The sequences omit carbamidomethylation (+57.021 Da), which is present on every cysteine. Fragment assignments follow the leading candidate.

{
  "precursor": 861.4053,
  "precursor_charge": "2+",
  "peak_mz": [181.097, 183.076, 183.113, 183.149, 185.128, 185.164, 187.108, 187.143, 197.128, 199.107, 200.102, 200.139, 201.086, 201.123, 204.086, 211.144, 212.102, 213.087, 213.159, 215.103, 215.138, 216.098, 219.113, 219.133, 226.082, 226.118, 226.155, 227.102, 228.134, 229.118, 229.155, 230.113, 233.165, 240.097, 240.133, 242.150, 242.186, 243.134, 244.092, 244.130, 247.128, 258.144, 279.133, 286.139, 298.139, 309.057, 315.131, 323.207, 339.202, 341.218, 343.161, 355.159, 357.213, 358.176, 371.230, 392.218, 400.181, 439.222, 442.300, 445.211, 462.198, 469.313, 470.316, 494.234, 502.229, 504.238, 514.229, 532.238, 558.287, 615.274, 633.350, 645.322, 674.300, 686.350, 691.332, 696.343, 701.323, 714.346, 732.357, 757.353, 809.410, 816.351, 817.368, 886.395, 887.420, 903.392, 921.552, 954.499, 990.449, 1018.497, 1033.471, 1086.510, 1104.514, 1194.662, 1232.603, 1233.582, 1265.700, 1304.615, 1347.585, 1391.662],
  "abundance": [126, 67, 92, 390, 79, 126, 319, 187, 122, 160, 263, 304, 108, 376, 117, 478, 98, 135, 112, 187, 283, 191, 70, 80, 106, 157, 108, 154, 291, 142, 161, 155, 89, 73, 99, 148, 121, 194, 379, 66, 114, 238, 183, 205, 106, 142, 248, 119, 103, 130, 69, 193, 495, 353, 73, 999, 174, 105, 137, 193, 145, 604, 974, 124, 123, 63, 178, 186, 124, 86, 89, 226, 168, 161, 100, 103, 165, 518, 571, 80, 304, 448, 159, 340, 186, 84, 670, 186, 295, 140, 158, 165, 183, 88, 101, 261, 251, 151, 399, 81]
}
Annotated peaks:
990.449  y9
201.123  b2 +LS
558.287  b5 +PPY
645.322  b6 +S
732.357  b7 +S
1086.510  b10 +PQE
1233.582  b11 +F
1304.615  b12 +A
400.181  y4-H2O
183.113  b2-H2O
714.346  b7-H2O
Match: LSPPYSSPQEFAQDVG
How sure: high, 90%
Elemental formula: C77H112N18O27 | Calculated monoisotopic mass: 1720.7944 Da | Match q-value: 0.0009 | Source protein: Transcription intermediary factor 1-beta (Trim28, Q62318) | Location: 751-766 | Organism: Mus musculus | Measured neutral mass: 1720.796 Da | Specificity: one end was not made by the enzyme

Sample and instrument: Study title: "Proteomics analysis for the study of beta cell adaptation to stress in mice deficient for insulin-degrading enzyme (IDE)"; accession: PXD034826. The sample was sourced from Mus musculus. Sample details: strain: NOD; material: pancreatic islets. The sample was digested using trypsin. The measurements were made on timsTOF. Fragments with a clear isotope pattern were recalculated as singly charged ions.